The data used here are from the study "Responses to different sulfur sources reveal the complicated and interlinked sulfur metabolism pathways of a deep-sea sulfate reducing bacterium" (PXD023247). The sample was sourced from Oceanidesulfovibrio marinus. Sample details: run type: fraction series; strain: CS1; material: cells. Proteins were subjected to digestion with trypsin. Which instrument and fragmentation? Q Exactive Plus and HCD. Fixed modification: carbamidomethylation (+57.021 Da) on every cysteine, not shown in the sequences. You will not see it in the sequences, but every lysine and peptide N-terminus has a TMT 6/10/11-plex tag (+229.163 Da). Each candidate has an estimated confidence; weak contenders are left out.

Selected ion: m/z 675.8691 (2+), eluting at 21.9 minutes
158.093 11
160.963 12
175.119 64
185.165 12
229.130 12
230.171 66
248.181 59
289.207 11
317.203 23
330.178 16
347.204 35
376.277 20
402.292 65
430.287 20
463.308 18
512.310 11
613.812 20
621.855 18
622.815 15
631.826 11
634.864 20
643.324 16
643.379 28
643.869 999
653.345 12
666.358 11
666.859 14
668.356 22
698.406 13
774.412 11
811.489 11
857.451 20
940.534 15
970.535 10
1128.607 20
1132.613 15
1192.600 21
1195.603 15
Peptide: SIM(ox)ANIETAR - 99%
PTMs: oxidation on M3; Explained intensity: 79%; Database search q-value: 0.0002; Taxon: Oceanidesulfovibrio marinus; Observed mass: 1349.724 Da; Order taken from the database: A4-E7, T8-A9
Explained peaks: 158.093: y1-NH3, 175.119: y1, 229.130: y2-NH3, 230.171: tag ion, 289.207: a1, 317.203: b1, 330.178: y3-NH3, 347.204: y3, 402.292: a2, 430.287: b2, 643.869: p-CH4SO++, 666.859: p-H2O++, 698.406: b5-CH4SO, 774.412: y7, 811.489: b6-CH4SO, 857.451: y8-CH4SO, 940.534: b7-CH4SO, 970.535: y9-CH4SO